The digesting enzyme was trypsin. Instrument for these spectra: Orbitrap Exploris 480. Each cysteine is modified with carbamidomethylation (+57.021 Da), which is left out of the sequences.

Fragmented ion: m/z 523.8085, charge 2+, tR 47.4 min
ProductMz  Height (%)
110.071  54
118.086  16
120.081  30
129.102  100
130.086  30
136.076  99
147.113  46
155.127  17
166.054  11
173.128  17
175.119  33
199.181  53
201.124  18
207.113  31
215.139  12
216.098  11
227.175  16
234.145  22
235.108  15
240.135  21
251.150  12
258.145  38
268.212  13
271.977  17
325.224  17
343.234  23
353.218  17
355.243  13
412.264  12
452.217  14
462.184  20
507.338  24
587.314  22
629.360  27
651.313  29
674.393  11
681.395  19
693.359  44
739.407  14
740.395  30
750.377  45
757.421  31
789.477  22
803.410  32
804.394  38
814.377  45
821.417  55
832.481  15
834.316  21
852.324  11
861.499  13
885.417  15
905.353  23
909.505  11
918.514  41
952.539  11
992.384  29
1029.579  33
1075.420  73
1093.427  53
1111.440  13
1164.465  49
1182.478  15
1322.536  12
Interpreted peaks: 147.11 (y1) | 234.15 (y2) | 789.48 (y7) | 918.51 (y8) | 258.15 (b2) | 129.10 (y1-18) | 130.09 (y1-17) | 240.14 (b2-18)
Proposed sequence: KEDITILSK
How sure: 0.70
Not ruled out: KEEISLISK (0.20)
Another sequence also explains some of the peaks.
Observed mass: 1045.602 Da